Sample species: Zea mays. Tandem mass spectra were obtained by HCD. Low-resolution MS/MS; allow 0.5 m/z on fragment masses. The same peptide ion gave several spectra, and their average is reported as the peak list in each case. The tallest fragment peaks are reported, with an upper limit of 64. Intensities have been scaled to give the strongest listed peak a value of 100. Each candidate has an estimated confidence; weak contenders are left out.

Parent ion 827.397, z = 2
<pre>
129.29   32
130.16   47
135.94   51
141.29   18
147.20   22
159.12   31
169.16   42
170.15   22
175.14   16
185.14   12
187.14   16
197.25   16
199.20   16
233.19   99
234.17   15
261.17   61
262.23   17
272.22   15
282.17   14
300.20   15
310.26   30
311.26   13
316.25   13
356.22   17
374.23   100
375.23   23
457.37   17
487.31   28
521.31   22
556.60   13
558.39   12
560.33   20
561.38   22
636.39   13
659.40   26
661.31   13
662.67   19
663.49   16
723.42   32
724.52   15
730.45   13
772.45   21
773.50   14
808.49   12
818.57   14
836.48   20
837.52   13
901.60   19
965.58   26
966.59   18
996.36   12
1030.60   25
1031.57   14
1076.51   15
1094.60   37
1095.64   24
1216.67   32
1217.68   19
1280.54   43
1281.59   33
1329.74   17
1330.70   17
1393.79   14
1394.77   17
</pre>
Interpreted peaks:
ion	m/z
y1	147.20
y4	521.31
y5	636.39
y6	723.42
y7	836.48
y8	965.58
y9	1094.60
y10	1280.54
y11	1393.79
b2	261.17
b3	374.23
b4	560.33
b11	1394.77
y1-H2O	129.29
y1-NH3	130.16
y9-H2O	1076.51
b3-H2O	356.22
a2	233.19
a5	661.31
imm. W	159.12
b3+i	375.23
y6+i	724.52
y7+i	837.52
y8+i	966.59
y9+i	1095.64
y10+i	1281.59
Candidates:
#1 M(+15.99)ILWEEISDNM(+15.99)LK (very high, 99%)
Modified residues: oxidation on M1 and oxidation on M11 | Elemental formula: C72H116N16O24S2 | Order not shown by the fragments: M1-I2, N10-M11